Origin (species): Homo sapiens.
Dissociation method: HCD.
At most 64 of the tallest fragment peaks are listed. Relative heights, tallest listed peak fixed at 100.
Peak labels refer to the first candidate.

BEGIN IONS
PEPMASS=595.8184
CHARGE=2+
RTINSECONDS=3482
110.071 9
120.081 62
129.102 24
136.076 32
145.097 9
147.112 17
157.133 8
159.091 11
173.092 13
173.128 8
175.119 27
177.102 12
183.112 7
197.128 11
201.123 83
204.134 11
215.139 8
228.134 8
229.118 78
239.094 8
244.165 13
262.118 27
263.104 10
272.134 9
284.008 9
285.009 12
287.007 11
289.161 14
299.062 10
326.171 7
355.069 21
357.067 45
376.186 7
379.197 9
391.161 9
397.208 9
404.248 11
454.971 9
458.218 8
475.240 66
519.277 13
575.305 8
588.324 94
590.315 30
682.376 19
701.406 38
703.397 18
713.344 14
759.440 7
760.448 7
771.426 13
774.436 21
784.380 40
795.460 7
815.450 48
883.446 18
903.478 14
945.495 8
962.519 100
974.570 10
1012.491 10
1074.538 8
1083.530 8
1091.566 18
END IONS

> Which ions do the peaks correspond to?
175.119 (y1); 289.161 (y2); 475.240 (y3); 588.324 (y4); 701.406 (y5); 815.450 (y6); 962.519 (y7); 1091.566 (y8); 229.118 (b2); 376.186 (b3); 272.134 (y2-NH3); 458.218 (y3-NH3); 945.495 (y7-NH3); 1074.538 (y8-NH3); 201.123 (a2); 228.134 (NI internal); 262.118 (FN internal); 391.161 (EFN internal); 120.081 (immonium F); 159.091 (immonium W)

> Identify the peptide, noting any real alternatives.
VEFNILWNR (secure)
Looks chimeric with: KGTVPDDAVEALADSLGK, charge 3, m/z 595.97; its peaks: 147.112 (y1); 204.134 (y2); 404.248 (y4); 519.277 (y5); 590.315 (y6); 703.397 (y7); 713.344 (b7); 774.436 (y8); 784.380 (b8); 883.446 (b9); 903.478 (y9); 1012.491 (b10); 1083.530 (b11)